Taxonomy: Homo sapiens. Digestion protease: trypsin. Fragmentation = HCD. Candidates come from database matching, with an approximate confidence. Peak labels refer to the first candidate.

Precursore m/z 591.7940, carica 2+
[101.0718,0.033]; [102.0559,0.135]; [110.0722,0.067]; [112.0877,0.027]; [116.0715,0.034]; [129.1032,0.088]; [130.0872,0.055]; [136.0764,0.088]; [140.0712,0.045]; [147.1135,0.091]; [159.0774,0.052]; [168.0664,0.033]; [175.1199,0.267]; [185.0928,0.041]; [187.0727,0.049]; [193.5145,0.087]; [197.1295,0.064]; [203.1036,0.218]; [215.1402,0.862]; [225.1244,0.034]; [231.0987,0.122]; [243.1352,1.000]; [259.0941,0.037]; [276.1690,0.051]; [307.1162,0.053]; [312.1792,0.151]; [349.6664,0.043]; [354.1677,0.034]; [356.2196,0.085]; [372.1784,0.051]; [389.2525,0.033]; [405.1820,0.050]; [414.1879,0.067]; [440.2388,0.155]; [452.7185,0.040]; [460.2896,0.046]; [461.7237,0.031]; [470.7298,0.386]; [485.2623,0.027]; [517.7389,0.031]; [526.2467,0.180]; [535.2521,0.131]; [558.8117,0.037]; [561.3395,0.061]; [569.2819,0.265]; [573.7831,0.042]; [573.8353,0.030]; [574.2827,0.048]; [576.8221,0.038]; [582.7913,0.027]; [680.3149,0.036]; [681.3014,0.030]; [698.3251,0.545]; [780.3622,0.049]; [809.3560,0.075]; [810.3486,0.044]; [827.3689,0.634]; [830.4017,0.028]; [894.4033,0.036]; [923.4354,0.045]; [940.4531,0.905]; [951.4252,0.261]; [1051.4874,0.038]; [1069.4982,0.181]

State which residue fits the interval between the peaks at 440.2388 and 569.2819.
The spacing of 129.0431 matches glutamate (E), whose residue mass is 129.0426.

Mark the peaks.
243.1352 = b2 | 940.4531 = y7 | 215.1402 = a2 | 827.3689 = y6 | 698.3251 = y5 | 470.7298 = y7^2 | 175.1199 = y1 | 569.2819 = y4 | 1069.4982 = y8 | 526.2467 = y8-H2O^2 | 440.2388 = y3 | 312.1792 = y2 | 102.0559 = Imm-E | 535.2521 = y8^2 | 231.0987 = internal EE-CO | 356.2196 = b3 | 809.3560 = y6-H2O | 110.0722 = Imm-H | 414.1879 = y6^2 | 372.1784 = internal Q[Deamidated]LE | 405.1820 = y6-H2O^2 | 810.3486 = y6-NH3 | 349.6664 = y5^2 | 1051.4874 = y8-H2O | 259.0941 = internal EE | 680.3149 = y5-H2O | 225.1244 = b2-H2O | 354.1677 = internal Q[Deamidated]LE-H2O | 101.0718 = Imm-Q | 461.7237 = y7-H2O^2 | 681.3014 = y5-NH3 | 582.7913 = parent-H2O^2 | 112.0877 = Imm-R-NH3 | 485.2623 = b4

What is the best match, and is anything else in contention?
LQ[Deamidated]LEEEQHR
Confidence: 99%
Not ruled out: none

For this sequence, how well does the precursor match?
The m/z should be 591.7911 in theory, so the error is +4.9 ppm.

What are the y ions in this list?
y1, y2, y3, y4, y5, y6, y7 and y8.